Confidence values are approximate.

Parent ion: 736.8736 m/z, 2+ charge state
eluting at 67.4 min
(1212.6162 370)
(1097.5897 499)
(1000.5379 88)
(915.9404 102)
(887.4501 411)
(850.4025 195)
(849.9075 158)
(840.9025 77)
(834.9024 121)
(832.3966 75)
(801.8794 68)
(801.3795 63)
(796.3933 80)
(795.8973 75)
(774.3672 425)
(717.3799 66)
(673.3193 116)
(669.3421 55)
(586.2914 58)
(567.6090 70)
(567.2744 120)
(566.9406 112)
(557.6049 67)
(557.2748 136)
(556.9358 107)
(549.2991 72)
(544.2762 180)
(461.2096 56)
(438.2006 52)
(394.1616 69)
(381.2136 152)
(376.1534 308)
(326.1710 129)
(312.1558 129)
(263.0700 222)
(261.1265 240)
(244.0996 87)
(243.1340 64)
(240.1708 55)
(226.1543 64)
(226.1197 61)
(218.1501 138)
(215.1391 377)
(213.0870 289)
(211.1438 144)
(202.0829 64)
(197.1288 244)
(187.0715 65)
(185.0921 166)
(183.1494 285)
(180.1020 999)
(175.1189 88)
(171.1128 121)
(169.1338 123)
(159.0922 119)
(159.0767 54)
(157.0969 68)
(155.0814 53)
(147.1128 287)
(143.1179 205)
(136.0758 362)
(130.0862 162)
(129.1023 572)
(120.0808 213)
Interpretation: LM(ox)DPIITEYYAK (99%)
Mods: oxidation on M2
Elemental formula: C68H105N13O21S
Calculated mass: 1471.7269 Da
Bonds covered: 10 of 11
Protein: Apolipoprotein A-I (LOC127362115, A0A8P4GDQ8)
Location: 138-149
Precursor neutral mass: 1471.733 Da
Annotated peaks: {"y1-H2O": 129.1023, "y9": 1097.5897, "y6": 774.3672, "y7": 887.4501, "y10": 1212.6162, "imm Y": 136.0758, "b3": 376.1534, "y1": 147.1128, "b2-CH4SO": 197.1288, "b2": 261.1265, "y4": 544.2762, "y1-NH3": 130.0862, "y3": 381.2136, "y2": 218.1501, "b3-CH4SO": 312.1558, "internal DPI": 326.1710, "y5": 673.3193, "y8": 1000.5379, "y9++": 549.2991, "internal TEY": 394.1616, "internal PIITEY": 717.3799, "b5": 586.2914}

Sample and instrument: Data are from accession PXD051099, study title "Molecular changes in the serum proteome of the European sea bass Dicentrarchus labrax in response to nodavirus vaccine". The material is from Dicentrarchus labrax. Sample details: material: blood serum. Protease used: trypsin. The instrument used was Orbitrap Exploris 480.